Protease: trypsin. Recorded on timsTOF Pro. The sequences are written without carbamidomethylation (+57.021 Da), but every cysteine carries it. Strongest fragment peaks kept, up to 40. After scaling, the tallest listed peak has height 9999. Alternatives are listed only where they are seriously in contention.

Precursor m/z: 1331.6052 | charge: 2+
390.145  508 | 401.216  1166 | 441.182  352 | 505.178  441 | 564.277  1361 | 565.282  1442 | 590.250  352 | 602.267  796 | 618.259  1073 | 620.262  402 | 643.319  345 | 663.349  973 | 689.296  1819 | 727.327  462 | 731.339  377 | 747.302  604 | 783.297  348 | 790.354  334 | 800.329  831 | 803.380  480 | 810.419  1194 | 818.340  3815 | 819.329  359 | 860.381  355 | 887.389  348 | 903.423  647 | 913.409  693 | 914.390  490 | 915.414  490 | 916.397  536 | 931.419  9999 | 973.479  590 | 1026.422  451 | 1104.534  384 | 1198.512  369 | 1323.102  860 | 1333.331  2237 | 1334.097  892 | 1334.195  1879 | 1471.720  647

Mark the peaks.
401.216 → y(3) +EPR
564.277 → y(4) +Y
663.349 → y(5) +V
810.419 → y(6) +F
973.479 → y(7) +Y
390.145 → b(3) +CQT
505.178 → b(4) +D
618.259 → b(5) +I
689.296 → b(6) +A
818.340 → b(7) +E
931.419 → b(8) +I
800.329 → b(7)-H2O
913.409 → b(8)-H2O
914.390 → b(8)-NH3
903.423 → a(8)
1323.102 → p-NH3++

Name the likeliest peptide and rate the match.
CQTDIAEIPSQWMEYFVYEPR (very strong)

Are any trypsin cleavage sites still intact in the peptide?
No site was missed.

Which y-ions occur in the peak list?
y3, y4, y5, y6 and y7.

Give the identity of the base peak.
Ion: b(8). m/z: 931.419. Corresponds to the first 8 residues (CQTDIAEI), charge 1+.